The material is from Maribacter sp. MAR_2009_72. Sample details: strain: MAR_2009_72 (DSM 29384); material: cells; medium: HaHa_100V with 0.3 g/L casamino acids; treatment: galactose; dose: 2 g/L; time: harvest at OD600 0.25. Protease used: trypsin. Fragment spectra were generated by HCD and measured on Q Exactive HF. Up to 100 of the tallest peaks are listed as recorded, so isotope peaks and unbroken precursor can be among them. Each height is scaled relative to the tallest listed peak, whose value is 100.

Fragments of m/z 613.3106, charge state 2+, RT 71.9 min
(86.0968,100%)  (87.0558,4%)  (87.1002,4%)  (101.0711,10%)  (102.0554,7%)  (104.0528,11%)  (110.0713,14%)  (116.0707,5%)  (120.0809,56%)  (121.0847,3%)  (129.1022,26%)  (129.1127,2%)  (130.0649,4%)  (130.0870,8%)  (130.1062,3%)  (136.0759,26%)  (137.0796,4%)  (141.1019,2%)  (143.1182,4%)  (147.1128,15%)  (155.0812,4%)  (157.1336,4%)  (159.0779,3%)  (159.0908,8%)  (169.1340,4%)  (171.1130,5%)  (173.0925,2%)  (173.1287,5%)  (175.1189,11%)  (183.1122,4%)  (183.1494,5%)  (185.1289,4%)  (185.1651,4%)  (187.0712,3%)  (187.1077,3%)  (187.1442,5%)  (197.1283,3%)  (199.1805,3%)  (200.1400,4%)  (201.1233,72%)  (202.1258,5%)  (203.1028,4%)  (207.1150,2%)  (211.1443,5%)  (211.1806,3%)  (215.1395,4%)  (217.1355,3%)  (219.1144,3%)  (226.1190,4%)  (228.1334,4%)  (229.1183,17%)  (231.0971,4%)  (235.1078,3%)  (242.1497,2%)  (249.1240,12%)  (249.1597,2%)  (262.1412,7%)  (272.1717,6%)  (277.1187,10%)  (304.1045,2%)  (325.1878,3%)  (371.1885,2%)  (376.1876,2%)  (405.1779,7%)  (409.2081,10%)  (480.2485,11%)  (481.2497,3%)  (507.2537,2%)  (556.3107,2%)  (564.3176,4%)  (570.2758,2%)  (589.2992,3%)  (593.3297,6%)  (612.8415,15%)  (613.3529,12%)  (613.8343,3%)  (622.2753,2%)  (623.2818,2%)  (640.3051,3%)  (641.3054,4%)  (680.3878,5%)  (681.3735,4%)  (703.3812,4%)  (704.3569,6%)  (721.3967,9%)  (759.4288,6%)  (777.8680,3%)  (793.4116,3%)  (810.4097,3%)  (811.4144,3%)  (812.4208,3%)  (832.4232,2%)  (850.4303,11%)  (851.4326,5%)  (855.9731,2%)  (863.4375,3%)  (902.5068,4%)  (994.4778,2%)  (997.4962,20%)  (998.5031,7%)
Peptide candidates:
- DIFEQIAFDK - 99%
Mods: none; Formula: C57H84N12O18; Calculated mass: 1224.6027 Da; Intensity explained: 60%; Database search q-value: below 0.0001; Residues the ladder does not order: D1-I2, E4-Q5
Fragment ions:
imm. L/I 86.0968
imm. L/I isotope 87.1002
imm. Q 101.0711
imm. E 102.0554
imm. F 120.0809
imm. F isotope 121.0847
y1-H2O 129.1022
y1-NH3 130.0870
y1 147.1128
int IA-CO 157.1336
int IA 185.1289
a2 201.1233
a2 isotope 202.1258
int AF 219.1144
b2 229.1183
int QI 242.1497
int FE-CO 249.1240
y2 262.1412
int FE 277.1187
b3 376.1876
int FEQ 405.1779
y3 409.2081
y4 480.2485
y4 isotope 481.2497
y5 593.3297
y6-H2O 703.3812
y6-NH3 704.3569
y7-H2O 832.4232
y7 850.4303
y7 isotope 851.4326
y8 997.4962
y8 isotope 998.5031